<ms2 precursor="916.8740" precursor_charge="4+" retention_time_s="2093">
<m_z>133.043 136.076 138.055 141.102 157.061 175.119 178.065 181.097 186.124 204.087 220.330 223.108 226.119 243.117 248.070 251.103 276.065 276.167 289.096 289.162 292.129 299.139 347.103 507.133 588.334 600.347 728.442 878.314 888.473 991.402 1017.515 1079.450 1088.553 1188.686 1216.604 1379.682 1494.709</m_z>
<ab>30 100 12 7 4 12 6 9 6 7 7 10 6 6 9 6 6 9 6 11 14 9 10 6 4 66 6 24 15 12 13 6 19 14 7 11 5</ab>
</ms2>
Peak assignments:
m/z 175.119: y1
m/z 276.167: y2
m/z 600.347: y5
m/z 728.442: y6
m/z 888.473: y7
m/z 1017.515: y8
m/z 1088.553: y9
m/z 1216.604: y10
m/z 1379.682: y11
m/z 1494.709: y12
m/z 186.124: b1
m/z 878.314: b6
m/z 991.402: b7
m/z 223.108: int(SY-CO)
m/z 226.119: int(PQ)
m/z 248.070: int(C(+57.02)S)
m/z 251.103: int(SY)
m/z 276.065: int(C(+57.02)D)
m/z 289.096: int(C(+57.02)Q)
m/z 292.129: int(YQ)
m/z 347.103: int(C(+57.02)AD)
m/z 507.133: int(C(+57.02)C(+57.02)AD)
m/z 133.043: immonium C(cam)
m/z 136.076: immonium Y
Candidate peptides: {"(+57.02)-KC(+57.02)QC(+57.02)DELC(+57.02)SYYQSC(+57.02)C(+57.02)ADYQAEC(+57.02)KPQVTR": "35%"}

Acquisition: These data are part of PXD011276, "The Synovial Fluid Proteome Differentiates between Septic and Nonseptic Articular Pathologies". Species: Equus caballus. Sample details: material: synovial fluid; health: healthy; collection: post mortem, abattoir; extract: ProteoMiner low-abundance protein enrichment, on-bead tryptic digest. Digestion: trypsin. Source instrument: Q Exactive.